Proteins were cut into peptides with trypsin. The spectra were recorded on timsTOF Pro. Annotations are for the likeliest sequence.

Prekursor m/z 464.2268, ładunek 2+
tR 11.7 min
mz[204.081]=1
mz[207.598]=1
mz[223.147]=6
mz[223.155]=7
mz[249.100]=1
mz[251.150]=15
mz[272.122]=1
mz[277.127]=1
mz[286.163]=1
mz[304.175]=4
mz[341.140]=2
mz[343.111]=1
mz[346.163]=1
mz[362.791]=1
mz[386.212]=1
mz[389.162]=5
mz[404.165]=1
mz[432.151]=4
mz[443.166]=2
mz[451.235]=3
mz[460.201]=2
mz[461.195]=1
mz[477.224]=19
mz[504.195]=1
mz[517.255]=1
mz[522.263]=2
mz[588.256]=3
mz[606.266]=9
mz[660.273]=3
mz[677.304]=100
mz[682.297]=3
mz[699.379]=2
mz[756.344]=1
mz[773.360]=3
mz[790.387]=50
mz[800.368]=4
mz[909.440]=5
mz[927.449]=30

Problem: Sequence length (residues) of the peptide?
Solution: Residues: 8.

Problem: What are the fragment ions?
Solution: 477.224 = y4, 606.266 = y5 +E, 677.304 = y6 +A, 790.387 = y7 +L, 251.150 = b2 +HL, 451.235 = b4 +AE, 522.263 = b5 +A, 682.297 = b6 +C(+57.02), 389.162 = y3-17, 460.201 = y4-17, 588.256 = y5-18, 660.273 = y6-17, 773.360 = y7-17, 304.175 = b3-18, 223.155 = a2, 927.449 = p, 272.122 = internal AEA

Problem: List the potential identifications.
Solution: HLAEAC(+57.02)AR
Est. probability: 99%